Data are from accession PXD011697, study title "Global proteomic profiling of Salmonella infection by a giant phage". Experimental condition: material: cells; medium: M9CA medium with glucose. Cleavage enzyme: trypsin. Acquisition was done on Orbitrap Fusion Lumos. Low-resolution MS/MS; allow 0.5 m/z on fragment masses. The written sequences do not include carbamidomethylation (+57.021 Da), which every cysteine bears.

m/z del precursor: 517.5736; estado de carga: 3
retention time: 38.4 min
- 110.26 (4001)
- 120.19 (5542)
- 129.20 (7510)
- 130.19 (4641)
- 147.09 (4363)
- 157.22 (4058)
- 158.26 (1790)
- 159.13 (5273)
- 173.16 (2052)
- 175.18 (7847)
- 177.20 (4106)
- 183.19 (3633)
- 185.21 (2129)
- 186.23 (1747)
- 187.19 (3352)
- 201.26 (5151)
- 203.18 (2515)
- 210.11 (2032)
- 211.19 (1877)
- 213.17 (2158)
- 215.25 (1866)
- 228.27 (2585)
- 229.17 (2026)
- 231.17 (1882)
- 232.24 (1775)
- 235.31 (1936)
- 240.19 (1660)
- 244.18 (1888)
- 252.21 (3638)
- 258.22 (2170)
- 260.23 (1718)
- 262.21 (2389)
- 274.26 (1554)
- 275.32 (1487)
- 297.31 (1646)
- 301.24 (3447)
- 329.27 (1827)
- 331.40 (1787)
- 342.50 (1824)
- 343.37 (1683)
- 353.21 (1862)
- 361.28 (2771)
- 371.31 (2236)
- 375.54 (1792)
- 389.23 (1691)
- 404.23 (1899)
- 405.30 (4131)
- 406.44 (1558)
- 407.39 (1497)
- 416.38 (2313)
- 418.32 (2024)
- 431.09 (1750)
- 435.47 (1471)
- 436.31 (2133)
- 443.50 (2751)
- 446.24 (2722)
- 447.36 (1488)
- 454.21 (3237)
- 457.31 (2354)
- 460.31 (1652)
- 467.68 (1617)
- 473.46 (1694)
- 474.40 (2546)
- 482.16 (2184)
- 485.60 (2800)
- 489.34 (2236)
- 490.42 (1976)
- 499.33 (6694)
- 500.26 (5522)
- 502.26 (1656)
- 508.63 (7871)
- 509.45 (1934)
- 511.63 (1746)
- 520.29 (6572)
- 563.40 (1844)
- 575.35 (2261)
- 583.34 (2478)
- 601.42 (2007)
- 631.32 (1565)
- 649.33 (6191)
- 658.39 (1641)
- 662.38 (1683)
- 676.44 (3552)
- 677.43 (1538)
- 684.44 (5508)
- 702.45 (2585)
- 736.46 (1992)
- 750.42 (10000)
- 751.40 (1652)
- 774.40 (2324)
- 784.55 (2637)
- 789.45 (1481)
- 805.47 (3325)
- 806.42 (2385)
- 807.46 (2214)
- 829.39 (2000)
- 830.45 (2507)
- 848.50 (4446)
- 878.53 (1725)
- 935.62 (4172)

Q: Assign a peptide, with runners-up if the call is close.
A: NHTTFTVTEDTER [near certain]

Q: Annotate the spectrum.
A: imm H (110.26) | imm F (120.19) | y(1)-H2O (157.22) | y(1) (175.18) | b(3)²⁺ (177.20) | b(2) (252.21) | b(5)²⁺ (301.24) | b(3) (353.21) | y(3) (405.30) | y(3) 13C (406.44) | b(4) (454.21) | y(4)-H2O (502.26) | y(4) (520.29) | b(5)-H2O (583.34) | b(5) (601.42) | y(5)-H2O (631.32) | y(5) (649.33) | b(6) (702.45) | y(6) (750.42) | y(6) 13C (751.40)